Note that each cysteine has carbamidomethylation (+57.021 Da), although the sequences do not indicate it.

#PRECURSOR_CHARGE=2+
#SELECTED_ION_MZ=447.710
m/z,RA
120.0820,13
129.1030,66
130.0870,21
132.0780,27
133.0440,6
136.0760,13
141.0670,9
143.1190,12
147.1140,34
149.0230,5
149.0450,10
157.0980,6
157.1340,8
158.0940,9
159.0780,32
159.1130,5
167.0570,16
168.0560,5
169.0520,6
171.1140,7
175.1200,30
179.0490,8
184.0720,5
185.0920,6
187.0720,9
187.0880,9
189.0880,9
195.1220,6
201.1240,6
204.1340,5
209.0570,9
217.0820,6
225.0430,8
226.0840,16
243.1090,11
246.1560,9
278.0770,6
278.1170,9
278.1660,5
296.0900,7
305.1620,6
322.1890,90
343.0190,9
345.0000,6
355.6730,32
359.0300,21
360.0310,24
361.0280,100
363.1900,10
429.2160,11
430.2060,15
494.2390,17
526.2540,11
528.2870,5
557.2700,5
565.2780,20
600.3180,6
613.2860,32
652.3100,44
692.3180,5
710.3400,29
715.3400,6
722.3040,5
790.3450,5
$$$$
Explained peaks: 175.1200 = y1, 322.1890 = y2, 494.2390 = y4, 565.2780 = y5, 652.3100 = y6, 243.1090 = b2, 158.0940 = y1-NH3, 305.1620 = y2-NH3, 226.0840 = b2-NH3, 120.0820 = immonium F
Call: NQSAGDFR
Chance of being right: 99%
Monoisotopic mass: 893.3991 Da | Share of listed intensity explained: 26% | Precursor neutral mass: 893.405 Da | Residues whose order the peaks leave open: N1-Q2, G5-D6

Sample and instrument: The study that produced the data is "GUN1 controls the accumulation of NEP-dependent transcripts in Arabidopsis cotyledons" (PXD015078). Sample: Arabidopsis thaliana. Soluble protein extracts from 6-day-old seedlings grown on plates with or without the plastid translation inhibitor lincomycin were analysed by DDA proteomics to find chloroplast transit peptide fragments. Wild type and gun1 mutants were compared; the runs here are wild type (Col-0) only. Sample details: strain: Col-0; genotype: wild type; material: seedlings (cotyledons); treatment: lincomycin; time: 6 days after sowing; extract: soluble protein fraction. Cleaved with trypsin. Mass spectrometer: Q Exactive.